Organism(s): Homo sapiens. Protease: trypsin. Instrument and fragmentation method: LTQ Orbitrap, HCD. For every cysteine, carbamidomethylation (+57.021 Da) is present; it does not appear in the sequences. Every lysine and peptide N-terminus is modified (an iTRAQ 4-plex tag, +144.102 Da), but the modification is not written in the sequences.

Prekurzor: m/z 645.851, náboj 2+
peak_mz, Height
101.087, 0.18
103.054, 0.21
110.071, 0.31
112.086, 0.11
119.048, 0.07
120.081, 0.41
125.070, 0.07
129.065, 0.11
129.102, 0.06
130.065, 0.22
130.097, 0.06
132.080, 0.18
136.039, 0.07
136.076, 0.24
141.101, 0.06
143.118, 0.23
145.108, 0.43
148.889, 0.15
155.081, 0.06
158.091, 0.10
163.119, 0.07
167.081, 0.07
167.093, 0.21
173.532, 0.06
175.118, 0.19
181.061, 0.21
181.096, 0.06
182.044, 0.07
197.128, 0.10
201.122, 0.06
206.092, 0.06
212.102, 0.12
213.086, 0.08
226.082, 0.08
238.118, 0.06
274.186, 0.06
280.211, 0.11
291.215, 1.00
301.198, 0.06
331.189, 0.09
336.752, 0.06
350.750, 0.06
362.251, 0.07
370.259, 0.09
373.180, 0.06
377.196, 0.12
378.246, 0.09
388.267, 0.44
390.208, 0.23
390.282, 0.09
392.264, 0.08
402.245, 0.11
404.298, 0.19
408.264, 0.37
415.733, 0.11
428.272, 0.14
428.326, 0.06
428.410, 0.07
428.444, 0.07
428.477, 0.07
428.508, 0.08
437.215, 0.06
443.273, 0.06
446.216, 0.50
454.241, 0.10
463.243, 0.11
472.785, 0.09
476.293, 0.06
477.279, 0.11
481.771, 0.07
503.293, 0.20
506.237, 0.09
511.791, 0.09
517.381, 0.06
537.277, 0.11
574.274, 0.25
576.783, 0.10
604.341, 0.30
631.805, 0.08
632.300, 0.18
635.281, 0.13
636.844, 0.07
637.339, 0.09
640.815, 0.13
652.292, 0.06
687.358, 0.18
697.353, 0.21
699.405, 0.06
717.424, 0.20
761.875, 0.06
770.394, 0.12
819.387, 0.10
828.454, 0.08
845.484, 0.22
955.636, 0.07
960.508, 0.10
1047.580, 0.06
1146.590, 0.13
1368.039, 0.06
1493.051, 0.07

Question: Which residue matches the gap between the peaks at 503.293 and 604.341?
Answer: The match is threonine (T): gap 101.048, residue mass 101.048.

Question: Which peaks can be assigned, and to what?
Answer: 175.12 -> y1 | 390.21 -> y3 | 503.29 -> y4 | 604.34 -> y5 | 717.42 -> y6 | 845.48 -> y7 | 960.51 -> y8 | 331.19 -> b1 | 446.22 -> b2 | 574.27 -> b3 | 687.36 -> b4 | 158.09 -> y1-NH3 | 373.18 -> y3-NH3 | 828.45 -> y7-NH3 | 770.39 -> b5-H2O | 636.84 -> parent-H2O++ | 637.34 -> parent-NH3++ | 112.09 -> imm(R-NH3) | 145.11 -> whole tag

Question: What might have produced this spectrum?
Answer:
* WDQLTLSQR, secure, 99%

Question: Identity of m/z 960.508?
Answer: The peak at m/z 960.508 is the ion y8, which here means the last 8 residues (DQLTLSQR), charge 1+.

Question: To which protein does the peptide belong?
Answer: Metalloproteinase inhibitor 3 (TIMP3, P35625), residues 124 to 132.

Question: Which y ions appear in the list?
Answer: y1, y3, y4, y5, y6, y7 and y8.